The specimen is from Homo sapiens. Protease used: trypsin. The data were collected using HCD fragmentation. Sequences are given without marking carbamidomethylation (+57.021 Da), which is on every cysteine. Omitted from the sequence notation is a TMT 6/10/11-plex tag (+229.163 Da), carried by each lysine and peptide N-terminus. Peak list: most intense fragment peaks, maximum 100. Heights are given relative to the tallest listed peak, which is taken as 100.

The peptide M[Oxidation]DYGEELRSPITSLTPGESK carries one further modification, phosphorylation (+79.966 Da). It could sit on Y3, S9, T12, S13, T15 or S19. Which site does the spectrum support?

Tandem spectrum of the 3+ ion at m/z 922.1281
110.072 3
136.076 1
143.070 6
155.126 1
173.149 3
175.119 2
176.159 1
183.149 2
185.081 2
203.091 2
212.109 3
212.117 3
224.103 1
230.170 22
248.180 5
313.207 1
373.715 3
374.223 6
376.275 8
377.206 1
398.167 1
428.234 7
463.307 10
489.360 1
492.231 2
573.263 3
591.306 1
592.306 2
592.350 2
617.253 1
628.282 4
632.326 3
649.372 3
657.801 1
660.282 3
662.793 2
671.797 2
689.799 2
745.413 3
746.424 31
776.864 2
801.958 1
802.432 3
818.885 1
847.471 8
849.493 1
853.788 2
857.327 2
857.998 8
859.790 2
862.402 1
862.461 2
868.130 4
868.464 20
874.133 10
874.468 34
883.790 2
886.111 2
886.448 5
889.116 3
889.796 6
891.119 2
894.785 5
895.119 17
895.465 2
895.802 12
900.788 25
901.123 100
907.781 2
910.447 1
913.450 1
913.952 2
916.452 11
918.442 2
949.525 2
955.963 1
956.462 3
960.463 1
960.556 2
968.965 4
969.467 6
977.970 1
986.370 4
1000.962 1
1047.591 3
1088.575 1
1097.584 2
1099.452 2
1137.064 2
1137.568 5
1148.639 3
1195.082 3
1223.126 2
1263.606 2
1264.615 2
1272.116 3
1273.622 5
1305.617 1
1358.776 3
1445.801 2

Answer: Y3 (M[Oxidation]DY[Phospho]GEELRSPITSLTPGESK). With the modification on Y3 there is a fit to b8++ at 660.282, y14++ at 857.998 and y12 at 1445.801; with it on S9 there is not. Judged by y14++ at 857.998, y9 at 1148.639 and y11 at 1358.776, the fit is to Y3 and not to T12. The evidence from y14++ at 857.998, y9 at 1148.639 and y11 at 1358.776 fits Y3 and not S13.

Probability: 0.90
What each peak is: 376.28 y1, 463.31 y2, 592.35 y3, 649.37 y4, 746.42 y5, 373.72 y5++, 847.47 y6, 960.56 y7, 1047.59 y8, 1148.64 y9, 1358.78 y11, 1445.80 y12, 858.00 y14++, 1137.06 y18++, 377.21 b1, 492.23 b2, 660.28 b8++, 849.49 y14-NH3++, 428.23 b2-CH4SO, 857.33 b5-CH4SO, 986.37 b6-CH4SO, 1099.45 b7-CH4SO, 1000.96 b15-H2O++, 900.79 precursor-CH4SO+++, 916.45 precursor-NH3+++, 136.08 immonium Y, 230.17 cleaved tag, 1137.57 y18++ isotope